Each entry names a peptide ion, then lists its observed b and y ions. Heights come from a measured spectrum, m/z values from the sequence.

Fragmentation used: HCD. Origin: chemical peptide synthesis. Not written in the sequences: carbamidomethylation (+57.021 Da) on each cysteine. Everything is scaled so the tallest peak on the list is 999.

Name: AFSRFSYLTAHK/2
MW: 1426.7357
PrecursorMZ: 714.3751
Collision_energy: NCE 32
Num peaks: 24
147.113 173 y1
219.113 55 b2
284.172 513 y2
355.209 135 y3
430.208 25 b7 2+
456.257 114 y4
462.246 58 b4
486.751 18 b8 2+
537.274 49 b9 2+
569.341 39 y5
572.793 16 b10 2+
605.322 19 y10 2+
609.314 22 b5
641.322 166 b11 2+
696.346 109 b6
732.404 21 y6
819.436 21 y7
859.410 147 b7
966.504 51 y8
972.494 182 b8
1073.542 272 b9
1144.579 999 b10
1209.637 14 y10
1281.637 117 b11

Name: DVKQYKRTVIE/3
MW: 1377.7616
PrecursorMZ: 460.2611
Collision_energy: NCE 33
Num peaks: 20
148.060 999 y1
215.103 90 b2
261.145 154 y2
343.198 32 b3
373.232 16 y6 2+
454.764 17 y7 2+
459.761 75 b7 2+
471.256 58 b4
510.285 141 b8 2+
518.793 102 y8 2+
559.819 709 b9 2+
582.840 434 y9 2+
616.362 267 b10 2+
617.362 93 y5
632.375 56 y10 2+
634.320 18 b5
745.457 39 y6
908.520 106 y7
1036.579 42 y8
1118.632 23 b9

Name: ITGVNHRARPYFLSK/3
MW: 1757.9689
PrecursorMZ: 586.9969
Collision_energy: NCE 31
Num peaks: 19
147.113 142 y1
215.139 91 b2
234.145 106 y2
272.160 9 b3
347.229 16 y3
455.761 7 y7 2+
494.297 19 y4
503.289 30 b9 2+
569.330 27 y9 2+
633.347 19 b11 2+
637.859 14 y10 2+
694.881 36 y11 2+
706.881 139 b12 2+
744.415 17 y12 2+
763.423 246 b13 2+
772.926 607 y13 2+
778.432 11 b7
806.939 219 b14 2+
823.450 999 y14 2+

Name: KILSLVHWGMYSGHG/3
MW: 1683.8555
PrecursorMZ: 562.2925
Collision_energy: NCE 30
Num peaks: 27
213.098 503 y2
242.186 229 b2
270.120 217 y3
355.270 84 b3
357.152 261 y4
396.261 274 b7 2+
442.302 15 b4
447.682 57 y8 2+
516.211 512 y9 2+
517.811 76 b9 2+
520.215 201 y5
555.386 73 b5
565.745 141 y10 2+
583.331 36 b10 2+
622.287 99 y11 2+
651.255 111 y6
654.455 220 b6
664.863 34 b11 2+
665.803 372 y12 2+
708.277 673 y7
722.346 999 y13 2+
736.890 65 b13 2+
778.888 416 y14 2+
791.514 189 b7
894.356 491 y8
1031.415 241 y9
1130.484 25 y10

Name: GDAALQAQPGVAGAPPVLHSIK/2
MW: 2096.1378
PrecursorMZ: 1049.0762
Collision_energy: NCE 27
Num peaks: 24
244.093 21 b3
315.130 95 b4
347.229 25 y3
428.214 139 b5
484.288 42 y4
556.273 86 b6
597.372 29 y5
627.310 201 b7
671.896 26 y14 2+
755.368 227 b8
793.493 30 y7
835.473 29 y17 2+
890.546 329 y8
892.015 37 y18 2+
961.583 27 y9
1008.511 70 b11
1018.604 109 y10
1079.548 27 b12
1089.641 163 y11
1207.607 60 b14
1245.731 55 y13
1342.784 999 y14
1470.843 67 y15
1541.880 135 y16

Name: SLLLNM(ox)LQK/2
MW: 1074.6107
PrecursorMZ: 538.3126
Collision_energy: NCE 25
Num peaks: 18
147.113 189 y1
201.123 999 b2
275.171 66 y2
314.207 500 b3
381.713 28 y6 2+
388.255 52 y3
427.292 64 b4
438.255 653 y7 2+
494.797 55 y8 2+
535.291 60 y4
541.334 9 b5
649.334 694 y5
688.370 31 b6
762.418 919 y6
801.454 20 b7
875.502 969 y7
929.512 51 b8
988.586 4 y8

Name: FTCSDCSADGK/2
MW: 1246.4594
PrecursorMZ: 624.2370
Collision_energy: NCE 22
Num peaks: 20
147.113 18 y1
204.134 158 y2
249.123 543 b2
319.161 84 y3
390.198 49 y4
409.154 117 b3
477.230 68 y5
496.186 52 b4
500.179 999 y9 2+
550.703 440 y10 2+
611.213 88 b5
637.261 154 y6
752.288 187 y7
771.244 23 b6
839.320 507 y8
858.276 6 b7
929.313 25 b8
999.351 969 y9
1044.340 94 b9
1100.398 107 y10

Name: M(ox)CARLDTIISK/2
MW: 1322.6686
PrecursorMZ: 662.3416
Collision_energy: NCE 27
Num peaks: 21
147.113 248 y1
234.145 999 y2
308.073 23 b2
347.229 371 y3
432.689 162 b7 2+
460.313 51 y4
489.231 246 b8 2+
508.809 20 y9 2+
535.212 18 b4
545.773 105 b9 2+
561.361 285 y5
589.289 101 b10 2+
648.296 18 b5
676.388 22 y6
763.323 285 b6
789.472 19 y7
864.370 176 b7
977.454 631 b8
1016.610 32 y9
1090.538 702 b9
1177.570 179 b10

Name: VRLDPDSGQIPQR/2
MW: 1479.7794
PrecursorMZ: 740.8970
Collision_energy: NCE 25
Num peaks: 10
175.119 30 y1
256.177 13 b2
400.230 27 y3
484.288 999 b4
691.363 24 y12 2+
696.367 269 b6
785.426 308 y7
997.506 880 y9
1081.564 70 b10
1225.617 51 y11

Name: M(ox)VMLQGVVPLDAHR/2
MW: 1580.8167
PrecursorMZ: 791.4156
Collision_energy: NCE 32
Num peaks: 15
175.119 159 y1
247.111 289 b2
312.178 52 y2
378.152 708 b3
383.215 351 y3
491.236 112 b4
498.242 67 y4
619.294 59 b5
708.379 929 y6
807.447 486 y7
906.516 155 y8
963.537 999 y9
1091.596 423 y10
1204.680 303 y11
1335.720 83 y12

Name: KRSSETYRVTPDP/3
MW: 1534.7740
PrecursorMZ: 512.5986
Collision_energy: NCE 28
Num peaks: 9
116.071 379 y1
231.098 24 y2
328.150 22 y3
504.765 25 b8 2+
554.299 14 b9 2+
604.823 143 b10 2+
653.349 11 b11 2+
689.358 14 b6
710.863 999 b12 2+

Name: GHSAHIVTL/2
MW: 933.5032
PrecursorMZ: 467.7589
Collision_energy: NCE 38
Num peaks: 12
132.102 122 y1
195.088 233 b2
233.150 265 y2
245.611 247 b5 2+
282.120 77 b3
302.154 112 b6 2+
351.688 13 b7 2+
353.157 150 b4
490.216 999 b5
582.361 3 y5
603.300 174 b6
702.368 15 b7